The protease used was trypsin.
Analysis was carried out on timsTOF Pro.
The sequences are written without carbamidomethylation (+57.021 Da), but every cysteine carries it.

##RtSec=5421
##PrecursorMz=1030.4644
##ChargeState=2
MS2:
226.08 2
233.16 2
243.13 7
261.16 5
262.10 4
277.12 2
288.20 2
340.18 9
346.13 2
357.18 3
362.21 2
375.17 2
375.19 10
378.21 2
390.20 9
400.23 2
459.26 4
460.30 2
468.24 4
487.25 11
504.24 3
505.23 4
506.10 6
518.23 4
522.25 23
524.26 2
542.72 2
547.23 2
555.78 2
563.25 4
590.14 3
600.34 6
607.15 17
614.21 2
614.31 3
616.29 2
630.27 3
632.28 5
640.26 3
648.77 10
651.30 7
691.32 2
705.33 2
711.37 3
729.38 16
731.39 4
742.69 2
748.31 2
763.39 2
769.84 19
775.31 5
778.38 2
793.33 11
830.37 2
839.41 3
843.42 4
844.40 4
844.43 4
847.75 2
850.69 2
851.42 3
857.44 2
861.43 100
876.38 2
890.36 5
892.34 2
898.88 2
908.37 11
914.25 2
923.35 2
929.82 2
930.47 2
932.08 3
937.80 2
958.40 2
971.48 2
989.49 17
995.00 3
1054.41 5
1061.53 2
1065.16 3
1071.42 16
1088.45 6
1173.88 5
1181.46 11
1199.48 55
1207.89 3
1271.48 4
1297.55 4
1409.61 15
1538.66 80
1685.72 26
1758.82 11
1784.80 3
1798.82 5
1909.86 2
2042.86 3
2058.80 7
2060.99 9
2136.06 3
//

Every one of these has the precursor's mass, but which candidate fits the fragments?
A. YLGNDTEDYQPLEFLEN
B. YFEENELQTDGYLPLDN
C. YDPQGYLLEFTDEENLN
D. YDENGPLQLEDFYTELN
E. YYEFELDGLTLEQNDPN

A = YLGNDTEDYQPLEFLEN.

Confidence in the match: firm, 99%
Peak identities: 233.16 is FL-CO internal; 261.16 is FL internal; 262.10 is y2; 277.12 is EF internal; 340.18 is PLE internal; 357.18 is y3-H2O; 375.19 is y3; 390.20 is LEF internal; 468.24 is QPLE internal; 487.25 is PLEF internal; 504.24 is y4-H2O; 505.23 is y4-NH3; 522.25 is y4; 563.25 is b5; 600.34 is PLEFL internal; 651.30 is y5; 729.38 is PLEFLE internal; 775.31 is b7-H2O; 793.33 is b7; 843.42 is y7-H2O; 844.40 is y7-NH3; 861.43 is y7; 908.37 is b8; 971.48 is y8-H2O; 989.49 is y8; 1054.41 is b9-NH3; 1071.42 is b9; 1181.46 is b10-H2O; 1199.48 is b10; 1409.61 is b12; 1538.66 is b13; 1685.72 is b14; 1798.82 is b15; 1909.86 is b16-H2O